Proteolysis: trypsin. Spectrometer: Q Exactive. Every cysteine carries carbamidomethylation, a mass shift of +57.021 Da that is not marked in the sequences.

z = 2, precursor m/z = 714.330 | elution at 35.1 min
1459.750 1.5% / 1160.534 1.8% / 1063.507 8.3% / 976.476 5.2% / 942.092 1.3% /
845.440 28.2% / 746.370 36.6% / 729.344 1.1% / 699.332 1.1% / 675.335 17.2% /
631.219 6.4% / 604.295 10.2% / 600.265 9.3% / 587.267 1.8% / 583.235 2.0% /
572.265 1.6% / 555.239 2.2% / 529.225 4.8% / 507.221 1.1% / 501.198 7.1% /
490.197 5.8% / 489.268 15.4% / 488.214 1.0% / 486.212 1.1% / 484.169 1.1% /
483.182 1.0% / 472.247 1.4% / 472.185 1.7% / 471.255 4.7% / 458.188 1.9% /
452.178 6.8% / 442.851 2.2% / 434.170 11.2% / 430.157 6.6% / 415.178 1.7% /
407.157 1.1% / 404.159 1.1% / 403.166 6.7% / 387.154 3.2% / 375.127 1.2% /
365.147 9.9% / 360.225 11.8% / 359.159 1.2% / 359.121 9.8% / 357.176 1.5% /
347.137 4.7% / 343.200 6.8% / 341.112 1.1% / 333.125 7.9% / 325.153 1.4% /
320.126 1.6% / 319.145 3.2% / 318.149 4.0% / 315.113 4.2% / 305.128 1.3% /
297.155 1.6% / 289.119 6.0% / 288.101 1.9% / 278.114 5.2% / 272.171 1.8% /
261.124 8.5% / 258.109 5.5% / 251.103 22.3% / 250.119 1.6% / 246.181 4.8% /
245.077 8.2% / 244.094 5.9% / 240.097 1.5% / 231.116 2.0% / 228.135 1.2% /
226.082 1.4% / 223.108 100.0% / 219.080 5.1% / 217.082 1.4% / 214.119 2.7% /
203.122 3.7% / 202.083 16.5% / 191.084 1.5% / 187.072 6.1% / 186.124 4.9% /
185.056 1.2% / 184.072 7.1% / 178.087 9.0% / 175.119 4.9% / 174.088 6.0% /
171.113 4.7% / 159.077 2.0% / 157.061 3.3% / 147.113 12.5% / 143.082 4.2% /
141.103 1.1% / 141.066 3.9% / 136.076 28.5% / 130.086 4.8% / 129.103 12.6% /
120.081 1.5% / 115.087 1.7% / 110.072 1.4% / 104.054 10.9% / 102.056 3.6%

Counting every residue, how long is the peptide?
The peptide is 13 residues long.

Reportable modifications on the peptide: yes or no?
No reportable modification.

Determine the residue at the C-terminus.
Lysine, symbol K.

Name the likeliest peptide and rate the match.
1. SYNSMVAADENVK [near certain, 99%]

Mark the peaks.
immonium E 102.056, immonium M 104.054, internal-AA-CO 115.087, y1-H2O 129.103, y1-NH3 130.086, immonium Y 136.076, internal-AA 143.082, y1 147.113, internal-AD-CO 159.077, internal-VA 171.113, internal-NS-CO 174.088, internal-NS-H2O 184.072, internal-NV-CO 186.124, internal-AD 187.072, internal-SM-CO 191.084, internal-NS 202.083, internal-MV-CO 203.122, internal-NV 214.119, internal-DE-CO 217.082, internal-SM 219.080, a2 223.108, internal-EN-H2O 226.082, internal-MV 231.116, internal-EN 244.094, internal-DE 245.077, y2 246.181, internal-YN-CO 250.119, b2 251.103, internal-AAD 258.109, internal-YN 278.114, internal-NSM-H2O 315.113, internal-SMV 318.149, internal-NSM 333.125, internal-DEN-H2O 341.112, y3-NH3 343.200, b3-H2O 347.137, internal-VAAD 357.176, internal-DEN 359.121, y3 360.225, b3 365.147, internal-AADE 387.154, internal-ADEN 430.157, b4-H2O 434.170, b4 452.178, internal-DENV 458.188, y4-H2O 471.255, y4-NH3 472.247, y4 489.268, y5-NH3 587.267, y5 604.295, y6 675.335, y7-NH3 729.344, y7 746.370, y8 845.440, y9 976.476, y10 1063.507, y11-NH3 1160.534

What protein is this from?
LemA family protein (HMPREF9195_01831, A0AA87TED7, Treponema medium), residues 29 to 41.

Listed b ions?
b2, b3 and b4.

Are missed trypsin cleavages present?
No missed cleavages.